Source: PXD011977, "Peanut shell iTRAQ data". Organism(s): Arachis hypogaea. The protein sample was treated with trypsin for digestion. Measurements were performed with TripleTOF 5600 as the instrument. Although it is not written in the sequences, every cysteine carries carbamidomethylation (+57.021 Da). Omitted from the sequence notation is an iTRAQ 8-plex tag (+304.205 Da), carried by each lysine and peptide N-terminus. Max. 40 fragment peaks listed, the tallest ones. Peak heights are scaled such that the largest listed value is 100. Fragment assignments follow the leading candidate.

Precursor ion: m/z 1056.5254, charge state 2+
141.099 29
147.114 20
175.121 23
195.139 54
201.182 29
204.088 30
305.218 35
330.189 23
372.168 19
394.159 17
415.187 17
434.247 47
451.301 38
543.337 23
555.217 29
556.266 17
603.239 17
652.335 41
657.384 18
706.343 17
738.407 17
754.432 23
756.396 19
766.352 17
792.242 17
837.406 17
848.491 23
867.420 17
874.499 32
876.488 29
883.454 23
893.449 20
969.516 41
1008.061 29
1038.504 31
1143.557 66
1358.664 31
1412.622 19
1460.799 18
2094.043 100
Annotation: 175.121 y1+; 543.337 y5+; 657.384 y6+; 754.432 y7+; 969.516 y9+; 434.247 b1+; 652.335 b3+; 867.420 b5+; 1143.557 b7+; 1358.664 b9+
Candidate sequences:
1. ESMNTYLSQPNPVTAR: 90%
Mods: only the fixed ones
Formula: C83[13C]7H146N25[15N]O30S
Calculated mass: 2111.0624 Da
Mass error: -12.4 ppm
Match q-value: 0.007
Neutral mass: 2111.036 Da